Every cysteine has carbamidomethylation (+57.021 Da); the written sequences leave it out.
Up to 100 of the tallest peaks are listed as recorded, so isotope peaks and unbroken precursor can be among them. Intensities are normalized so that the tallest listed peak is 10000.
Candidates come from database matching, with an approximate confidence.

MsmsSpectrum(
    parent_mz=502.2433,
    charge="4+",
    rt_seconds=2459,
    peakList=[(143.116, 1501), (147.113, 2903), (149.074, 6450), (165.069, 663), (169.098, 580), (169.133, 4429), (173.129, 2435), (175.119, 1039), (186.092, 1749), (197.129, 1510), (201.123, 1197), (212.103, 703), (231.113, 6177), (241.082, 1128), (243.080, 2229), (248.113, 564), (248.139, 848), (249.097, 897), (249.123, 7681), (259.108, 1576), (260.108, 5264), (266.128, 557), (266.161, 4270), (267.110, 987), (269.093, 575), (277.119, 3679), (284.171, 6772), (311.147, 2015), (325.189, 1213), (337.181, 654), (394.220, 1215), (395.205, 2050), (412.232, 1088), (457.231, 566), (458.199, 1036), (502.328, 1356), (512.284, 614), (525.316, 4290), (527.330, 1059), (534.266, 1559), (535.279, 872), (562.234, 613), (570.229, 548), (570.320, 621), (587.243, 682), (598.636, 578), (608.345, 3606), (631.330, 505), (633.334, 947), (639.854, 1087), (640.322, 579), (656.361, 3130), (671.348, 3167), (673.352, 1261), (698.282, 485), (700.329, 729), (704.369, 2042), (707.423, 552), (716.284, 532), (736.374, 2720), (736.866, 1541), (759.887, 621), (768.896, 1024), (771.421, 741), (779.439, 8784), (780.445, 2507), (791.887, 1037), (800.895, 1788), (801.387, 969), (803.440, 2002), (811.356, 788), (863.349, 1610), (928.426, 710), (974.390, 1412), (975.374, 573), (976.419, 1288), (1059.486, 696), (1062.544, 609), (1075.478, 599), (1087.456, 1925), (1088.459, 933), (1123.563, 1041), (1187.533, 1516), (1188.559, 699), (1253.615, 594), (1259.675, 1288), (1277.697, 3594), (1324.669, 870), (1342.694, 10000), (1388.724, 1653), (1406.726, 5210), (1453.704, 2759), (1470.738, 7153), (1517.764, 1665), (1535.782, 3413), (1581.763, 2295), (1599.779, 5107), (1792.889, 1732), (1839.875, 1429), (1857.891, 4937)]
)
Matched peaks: 147.113 (y1 +K), 284.171 (y2 +H), 412.232 (y3 +Q), 525.316 (y4 +L), 771.421 (y6 +VM[Oxidation]), 671.348 (y11^2), 1470.738 (y12 +E), 1599.779 (y13 +E), 260.108 (b2 +MQ), 266.161 (y2-H2O), 394.220 (y3-H2O), 395.205 (y3-NH3), 707.423 (y6-CH4SO), 1277.697 (y11-CH4SO), 1324.669 (y11-NH3), 1453.704 (y12-NH3), 1535.782 (y13-CH4SO), 1581.763 (y13-H2O), 791.887 (y13-NH3^2), 1857.891 (y15-NH3), 243.080 (b2-NH3), 458.199 (internal GERD)
Rank 1: MQFEEGERDLVM[Oxidation]LQHK
Probability: 99%
Other possibilities: none in contention
Molecular formula: C85H136N24O28S2 | Precursor mass error: +2.2 ppm | Explained intensity: 33% | Cleavages seen: 9 of 15 | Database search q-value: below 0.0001 | Taxon: Sordaria macrospora | Precursor neutral mass: 2004.944 Da

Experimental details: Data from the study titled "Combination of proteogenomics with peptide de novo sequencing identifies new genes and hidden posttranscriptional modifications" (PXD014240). This sample is of Sordaria macrospora origin. The digest was prepared with trypsin.